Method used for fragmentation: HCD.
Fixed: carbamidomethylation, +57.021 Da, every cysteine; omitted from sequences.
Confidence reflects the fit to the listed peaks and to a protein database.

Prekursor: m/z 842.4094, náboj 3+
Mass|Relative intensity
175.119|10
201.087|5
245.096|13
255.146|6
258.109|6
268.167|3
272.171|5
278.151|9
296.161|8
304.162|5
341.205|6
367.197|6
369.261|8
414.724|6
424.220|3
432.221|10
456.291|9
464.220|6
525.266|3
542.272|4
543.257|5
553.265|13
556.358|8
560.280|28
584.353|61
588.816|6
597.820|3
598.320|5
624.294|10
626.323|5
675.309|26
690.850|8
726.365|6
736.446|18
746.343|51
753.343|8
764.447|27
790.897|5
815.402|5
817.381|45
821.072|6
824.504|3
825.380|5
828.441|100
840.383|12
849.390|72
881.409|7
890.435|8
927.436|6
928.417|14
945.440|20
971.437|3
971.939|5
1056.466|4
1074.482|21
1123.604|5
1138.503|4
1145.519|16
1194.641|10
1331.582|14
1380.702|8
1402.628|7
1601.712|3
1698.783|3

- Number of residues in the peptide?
  Residue count: 23.

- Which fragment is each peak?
  175.12 → y(1) +R
304.16 → y(2) +E
432.22 → y(3) +Q
560.28 → y(4) +Q
675.31 → y(5) +D
746.34 → y(6) +A
817.38 → y(7) +A
945.44 → y(8) +Q
1074.48 → y(9) +E
1145.52 → y(10) +A
1331.58 → y(12) +GE
1402.63 → y(13) +A
849.39 → y(16) 2+ +PPT
971.44 → y(18) 2+ +PM(+15.99)
369.26 → b(3) +RVL
456.29 → b(4) +S
584.35 → b(5) +Q
341.21 → b(6) 2+ +P
828.44 → b(7) +M(+15.99)
414.72 → b(7) 2+
1123.60 → b(10) +PPT
1194.64 → b(11) +A
597.82 → b(11) 2+
626.32 → b(12) 2+ +G
1380.70 → b(13) +E
690.85 → b(13) 2+
726.37 → b(14) 2+ +A
790.90 → b(15) 2+ +E
890.44 → b(17) 2+ +QA
542.27 → y(4)-H2O
543.26 → y(4)-NH3
927.44 → y(8)-H2O
928.42 → y(8)-NH3
464.22 → y(8)-H2O 2+
1056.47 → y(9)-H2O
840.38 → y(16)-H2O 2+
764.45 → b(7)-CH4SO
588.82 → b(11)-H2O 2+
556.36 → a(5)
821.07 → parent-CH4SO 3+
201.09 → internal EA
245.10 → internal PM(+15.99)
258.11 → internal EQ
278.15 → internal PPT-H2O
296.16 → internal PPT
367.20 → internal PPTA
424.22 → internal PPTAG
553.27 → internal PPTAGE
971.94 → y(18) 2+ isotope

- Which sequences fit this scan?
  RVLSQPM(+15.99)PPTAGEAEQAADQQER
Confidence: 99%

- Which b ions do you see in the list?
  b3, b4, b5, b6, b7, b10, b11, b12, b13, b14, b15 and b17.

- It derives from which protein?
  Hsp70-binding protein 1 (HSPBP1, Q9NZL4), residues 98 to 120.

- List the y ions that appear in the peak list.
  y1, y2, y3, y4, y5, y6, y7, y8, y9, y10, y12, y13, y16 and y18.